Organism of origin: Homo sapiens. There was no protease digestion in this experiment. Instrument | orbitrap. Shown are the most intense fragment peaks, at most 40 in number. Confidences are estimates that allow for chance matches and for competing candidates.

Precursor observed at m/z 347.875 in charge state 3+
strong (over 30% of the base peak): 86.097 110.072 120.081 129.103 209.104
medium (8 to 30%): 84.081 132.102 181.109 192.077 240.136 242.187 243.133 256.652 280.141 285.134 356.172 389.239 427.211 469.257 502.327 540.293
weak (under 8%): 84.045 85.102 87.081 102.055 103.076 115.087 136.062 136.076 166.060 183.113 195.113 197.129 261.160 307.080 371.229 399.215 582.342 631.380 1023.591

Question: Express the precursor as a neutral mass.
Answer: (m/z − 1.00728) × 3 = 1040.603 Da.

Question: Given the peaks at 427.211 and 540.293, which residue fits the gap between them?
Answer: Difference 113.082, in line with leucine or isoleucine (L/I) (residue mass 113.084).

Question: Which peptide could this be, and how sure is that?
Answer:
1. AAHFLIKEL [high]
2. AHAFLIKEL [very low]
The order of two neighbouring residues is in doubt.

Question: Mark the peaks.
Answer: 86.097 L/I immonium, 120.081 F immonium, 209.104 int(AH), 110.072 H immonium, 389.239 y3, 280.141 b3, 84.081 K-NH3 immonium, 356.172 int(AHF), 243.133 y2-H2O, 242.187 int(IK), 427.211 b4, 469.257 int(AHFL), 132.102 y1, 540.293 b5, 285.134 int(HF), 181.109 int(AH-CO), 502.327 y4, 102.055 E immonium, 261.160 int(FL), 371.229 y3-H2O, 399.215 a4, 84.045 E-H2O immonium, 115.087 a2

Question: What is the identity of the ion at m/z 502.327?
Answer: m/z 502.327 = y4; the last 4 residues (IKEL), charge 1+.